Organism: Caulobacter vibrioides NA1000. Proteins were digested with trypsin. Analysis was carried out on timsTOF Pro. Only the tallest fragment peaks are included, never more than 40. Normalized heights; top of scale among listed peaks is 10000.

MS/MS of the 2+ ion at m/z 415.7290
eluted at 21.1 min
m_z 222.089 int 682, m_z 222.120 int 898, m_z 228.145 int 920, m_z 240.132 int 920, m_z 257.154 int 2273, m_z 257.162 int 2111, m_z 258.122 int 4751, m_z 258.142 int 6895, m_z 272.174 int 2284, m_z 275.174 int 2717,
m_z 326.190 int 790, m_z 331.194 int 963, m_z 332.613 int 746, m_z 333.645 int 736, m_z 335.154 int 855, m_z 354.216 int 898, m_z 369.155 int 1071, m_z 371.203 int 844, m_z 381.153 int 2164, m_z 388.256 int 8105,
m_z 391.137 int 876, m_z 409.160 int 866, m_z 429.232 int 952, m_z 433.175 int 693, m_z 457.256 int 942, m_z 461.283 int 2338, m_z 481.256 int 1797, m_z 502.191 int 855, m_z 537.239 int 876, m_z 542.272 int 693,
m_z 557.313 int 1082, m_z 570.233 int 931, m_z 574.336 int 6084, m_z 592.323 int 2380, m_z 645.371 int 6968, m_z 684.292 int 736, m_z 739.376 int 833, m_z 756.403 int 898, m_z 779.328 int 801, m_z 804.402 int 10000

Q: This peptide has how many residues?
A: Length: 7 residues.

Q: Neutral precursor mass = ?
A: Taking the proton mass 1.00728 off the m/z and then multiplying by 2 gives 829.443 Da.

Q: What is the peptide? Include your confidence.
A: GQAWIQK [firm, 98%]

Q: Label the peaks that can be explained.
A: 388.26 y_3+ | 645.37 y_5+ | 258.14 y_2-NH3+ | 574.34 y_4+ | 275.17 y_2+ | 257.16 y_2-H2O+ | 557.31 y_4-NH3+ | 756.40 y_6-NH3+